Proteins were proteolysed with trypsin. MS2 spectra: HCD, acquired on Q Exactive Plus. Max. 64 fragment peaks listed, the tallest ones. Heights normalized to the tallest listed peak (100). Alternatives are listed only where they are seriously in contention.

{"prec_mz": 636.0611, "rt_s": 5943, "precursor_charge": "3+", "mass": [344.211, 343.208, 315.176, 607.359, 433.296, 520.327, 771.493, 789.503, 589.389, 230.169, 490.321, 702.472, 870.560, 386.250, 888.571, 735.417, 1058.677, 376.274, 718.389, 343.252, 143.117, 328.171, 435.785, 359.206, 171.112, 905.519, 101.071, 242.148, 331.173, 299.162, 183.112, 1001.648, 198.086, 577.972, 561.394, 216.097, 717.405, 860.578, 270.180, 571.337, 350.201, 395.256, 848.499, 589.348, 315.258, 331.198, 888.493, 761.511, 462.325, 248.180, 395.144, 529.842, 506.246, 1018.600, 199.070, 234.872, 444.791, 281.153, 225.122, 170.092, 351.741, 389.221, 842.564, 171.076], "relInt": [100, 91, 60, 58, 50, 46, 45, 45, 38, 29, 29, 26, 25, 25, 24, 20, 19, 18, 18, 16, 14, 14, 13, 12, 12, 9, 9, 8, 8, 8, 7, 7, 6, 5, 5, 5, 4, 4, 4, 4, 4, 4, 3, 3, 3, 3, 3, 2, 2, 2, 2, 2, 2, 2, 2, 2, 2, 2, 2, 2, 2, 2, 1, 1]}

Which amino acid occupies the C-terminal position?
Lysine (K).

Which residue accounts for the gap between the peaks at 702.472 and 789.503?
Subtraction gives 87.031, which matches the residue mass of serine (S) (87.032).

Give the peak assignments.
376.27 is y1; 433.30 is y2; 520.33 is y3; 607.36 is y4; 735.42 is y5; 848.50 is y6; 905.52 is y7; 1018.60 is y8; 343.25 is b1; 490.32 is b2; 589.39 is b3; 702.47 is b4; 789.50 is b5; 888.57 is b6; 1001.65 is b7; 1058.68 is b8; 589.35 is y4-H2O; 717.41 is y5-H2O; 718.39 is y5-NH3; 359.21 is y5-H2O^2+; 888.49 is y7-NH3; 771.49 is b5-H2O; 870.56 is b6-H2O; 315.26 is a1; 462.33 is a2; 561.39 is a3; 761.51 is a5; 860.58 is a6; 143.12 is internal-LG-CO; 171.11 is internal-LG; 198.09 is internal-QS-H2O; 216.10 is internal-QS; 242.15 is internal-LQ; 270.18 is internal-VLG; 101.07 is immonium Q; 230.17 is intact tag

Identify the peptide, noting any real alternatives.
1) [+229.1629]-LFVLSVLGLQSSGK[+229.1629] | 0.99

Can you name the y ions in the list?
y1, y2, y3, y4, y5, y6, y7 and y8.

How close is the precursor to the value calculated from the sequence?
-4.7 ppm, based on a calculated m/z of 636.0641.

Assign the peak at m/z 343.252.
The ion observed at m/z 343.252 is b1. It represents the first residue (L), charge 1+.